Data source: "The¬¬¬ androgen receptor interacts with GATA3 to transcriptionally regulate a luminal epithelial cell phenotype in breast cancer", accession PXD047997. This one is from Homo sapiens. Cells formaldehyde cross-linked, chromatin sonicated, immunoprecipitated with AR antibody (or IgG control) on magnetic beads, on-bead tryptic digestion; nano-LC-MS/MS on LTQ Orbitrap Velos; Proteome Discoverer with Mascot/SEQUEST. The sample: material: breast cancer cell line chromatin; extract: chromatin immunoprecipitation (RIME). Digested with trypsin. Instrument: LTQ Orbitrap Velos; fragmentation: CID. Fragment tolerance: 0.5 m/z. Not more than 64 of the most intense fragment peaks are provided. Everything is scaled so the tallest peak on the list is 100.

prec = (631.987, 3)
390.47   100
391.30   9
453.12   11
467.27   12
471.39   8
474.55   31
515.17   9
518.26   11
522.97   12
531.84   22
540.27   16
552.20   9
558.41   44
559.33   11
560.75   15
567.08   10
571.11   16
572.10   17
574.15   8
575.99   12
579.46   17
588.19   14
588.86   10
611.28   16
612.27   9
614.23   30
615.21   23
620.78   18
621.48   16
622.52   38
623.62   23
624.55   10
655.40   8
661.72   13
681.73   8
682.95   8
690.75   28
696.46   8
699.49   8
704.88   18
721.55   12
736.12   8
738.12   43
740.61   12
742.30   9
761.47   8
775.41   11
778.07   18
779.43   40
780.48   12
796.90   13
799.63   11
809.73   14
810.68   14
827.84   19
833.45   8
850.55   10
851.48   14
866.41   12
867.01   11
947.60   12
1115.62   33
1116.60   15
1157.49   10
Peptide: AQESVGFLDPAPAANPGPR [99%]
PTMs: none
Explained intensity: 35%
Backbone bonds with an ion: 6 of 18
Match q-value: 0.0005
Source protein: Mitogen-activated protein kinase-binding protein 1 (MAPKBP1, O60336)
Position in protein: 834-852
Taxon: Homo sapiens
Neutral mass: 1892.939 Da
Order not shown by the fragments: A1-V5, G6-L8, D9-P10, P12-A13, N15-R19
Interpreted peaks: 390.47 = y8++ | 474.55 = y10++ or b9++ | 515.17 = b5 | 522.97 = b10++ or y11-H2O++ | 531.84 = y11++ | 540.27 = y5 | 558.41 = b11++ | 611.28 = y6 | 761.47 = y8-H2O | 779.43 = y8 | 780.48 = y8 13C | 833.45 = y9-NH3 | 850.55 = y9 | 1115.62 = b11 | 1116.60 = b11 13C